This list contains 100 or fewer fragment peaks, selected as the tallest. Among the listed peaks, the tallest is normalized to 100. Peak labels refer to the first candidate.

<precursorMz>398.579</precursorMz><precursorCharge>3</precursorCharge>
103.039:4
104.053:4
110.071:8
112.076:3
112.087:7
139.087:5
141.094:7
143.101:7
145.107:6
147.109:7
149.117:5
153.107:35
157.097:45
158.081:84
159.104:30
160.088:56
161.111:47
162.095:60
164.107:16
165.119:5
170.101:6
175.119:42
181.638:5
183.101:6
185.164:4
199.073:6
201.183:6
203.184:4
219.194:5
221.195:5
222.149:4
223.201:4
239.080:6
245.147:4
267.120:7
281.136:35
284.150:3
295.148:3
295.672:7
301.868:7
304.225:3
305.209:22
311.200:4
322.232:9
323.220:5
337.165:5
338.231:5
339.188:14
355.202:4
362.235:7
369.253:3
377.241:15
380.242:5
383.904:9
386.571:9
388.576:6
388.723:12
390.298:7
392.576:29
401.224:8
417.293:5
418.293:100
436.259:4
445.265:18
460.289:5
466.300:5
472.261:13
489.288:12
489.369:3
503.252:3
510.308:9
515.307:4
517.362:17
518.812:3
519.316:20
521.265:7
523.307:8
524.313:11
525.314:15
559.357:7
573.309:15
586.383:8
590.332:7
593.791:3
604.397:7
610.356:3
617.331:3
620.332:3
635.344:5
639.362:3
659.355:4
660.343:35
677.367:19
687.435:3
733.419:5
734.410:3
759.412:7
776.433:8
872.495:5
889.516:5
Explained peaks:
| m/z | ion |
|---|---|
| 112.087 | imm. R-17 |
| 175.119 | y1 |
| 245.147 | y4(2+) |
| 295.672 | y5(2+) |
| 305.209 | tag ion |
| 339.188 | y6(2+) |
| 388.723 | y7(2+) |
| 390.298 | a1 |
| 392.576 | p-18(3+) |
| 401.224 | y3-17 |
| 418.293 | b1 |
| 472.261 | y4-17 |
| 489.288 | y4 |
| 489.369 | a2 |
| 510.308 | b7(2+) |
| 517.362 | b2 |
| 573.309 | y5-17 |
| 586.383 | b3-18 |
| 590.332 | y5 |
| 604.397 | b3 |
| 659.355 | y6-18 |
| 660.343 | y6-17 |
| 677.367 | y6 |
| 687.435 | b4-18 |
| 759.412 | y7-17 |
| 776.433 | y7 |
Assignment: (itraq8)-LVSTASRR - confident
Mods: an iTRAQ 8-plex tag on the N-terminus | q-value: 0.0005 | Observed mass: 1192.715 Da

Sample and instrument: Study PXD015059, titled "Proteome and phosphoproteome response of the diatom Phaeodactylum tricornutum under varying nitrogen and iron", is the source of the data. The sample was sourced from Phaeodactylum tricornutum. Recorded for this sample: material: cells. Digestion enzyme: trypsin. Instrument: LTQ Orbitrap Velos.